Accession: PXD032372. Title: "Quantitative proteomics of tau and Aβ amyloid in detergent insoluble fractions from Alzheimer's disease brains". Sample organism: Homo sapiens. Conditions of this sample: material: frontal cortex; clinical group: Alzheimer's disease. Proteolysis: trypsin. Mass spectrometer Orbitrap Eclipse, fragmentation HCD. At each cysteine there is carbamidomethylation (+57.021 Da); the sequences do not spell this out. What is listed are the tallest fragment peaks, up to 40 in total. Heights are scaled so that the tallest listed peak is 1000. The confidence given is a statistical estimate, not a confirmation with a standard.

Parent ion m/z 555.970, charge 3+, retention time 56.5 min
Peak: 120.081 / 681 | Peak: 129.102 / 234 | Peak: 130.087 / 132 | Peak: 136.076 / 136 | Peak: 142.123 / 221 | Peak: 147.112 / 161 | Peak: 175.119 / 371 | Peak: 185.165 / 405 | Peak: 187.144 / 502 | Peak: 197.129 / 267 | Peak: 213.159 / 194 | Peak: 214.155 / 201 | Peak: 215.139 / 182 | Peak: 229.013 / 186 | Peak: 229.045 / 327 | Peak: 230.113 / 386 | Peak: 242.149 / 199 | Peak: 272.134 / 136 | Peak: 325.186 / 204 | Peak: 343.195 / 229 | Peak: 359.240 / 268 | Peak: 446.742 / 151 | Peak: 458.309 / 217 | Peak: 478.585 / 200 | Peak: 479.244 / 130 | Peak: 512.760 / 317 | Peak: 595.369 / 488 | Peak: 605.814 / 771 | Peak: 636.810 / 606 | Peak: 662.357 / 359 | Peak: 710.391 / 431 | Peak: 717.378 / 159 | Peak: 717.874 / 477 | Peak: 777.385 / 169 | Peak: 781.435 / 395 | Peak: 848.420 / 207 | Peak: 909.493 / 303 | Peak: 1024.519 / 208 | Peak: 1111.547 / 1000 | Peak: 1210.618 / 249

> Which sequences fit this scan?
ITQLVSDQAN(deam)HVLAR - firm, 99%

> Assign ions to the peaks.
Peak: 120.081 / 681 [n/a] | Peak: 129.102 / 234 [n/a] | Peak: 130.087 / 132 [n/a] | Peak: 136.076 / 136 [n/a] | Peak: 142.123 / 221 [n/a] | Peak: 147.112 / 161 [n/a] | Peak: 175.119 / 371 [y1] | Peak: 185.165 / 405 [internal LV-CO] | Peak: 187.144 / 502 [a2] | Peak: 197.129 / 267 [b2-H2O] | Peak: 213.159 / 194 [internal LV] | Peak: 214.155 / 201 [internal QL-CO] | Peak: 215.139 / 182 [b2] | Peak: 229.013 / 186 [n/a] | Peak: 229.045 / 327 [n/a] | Peak: 230.113 / 386 [internal TQ] | Peak: 242.149 / 199 [internal QL] | Peak: 272.134 / 136 [n/a] | Peak: 325.186 / 204 [b3-H2O] | Peak: 343.195 / 229 [b3] | Peak: 359.240 / 268 [y3] | Peak: 446.742 / 151 [y8-NH3^2+] | Peak: 458.309 / 217 [y4] | Peak: 478.585 / 200 [n/a] | Peak: 479.244 / 130 [n/a] | Peak: 512.760 / 317 [y9^2+] | Peak: 595.369 / 488 [y5] | Peak: 605.814 / 771 [y11^2+] | Peak: 636.810 / 606 [n/a] | Peak: 662.357 / 359 [y12^2+] | Peak: 710.391 / 431 [y6] | Peak: 717.378 / 159 [y13-H2O^2+] | Peak: 717.874 / 477 [y13-NH3^2+] | Peak: 777.385 / 169 [n/a] | Peak: 781.435 / 395 [y7] | Peak: 848.420 / 207 [n/a] | Peak: 909.493 / 303 [y8] | Peak: 1024.519 / 208 [y9] | Peak: 1111.547 / 1000 [y10] | Peak: 1210.618 / 249 [y11]

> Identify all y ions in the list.
y1, y3, y4, y5, y6, y7, y8, y9, y10, y11 and y12.

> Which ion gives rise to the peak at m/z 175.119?
Peak at m/z 175.119, assigned y1: the last residue (R), charge 1+.

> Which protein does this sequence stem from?
Kinesin-like protein KIF21A (KIF21A, Q7Z4S6), residues 453 to 467.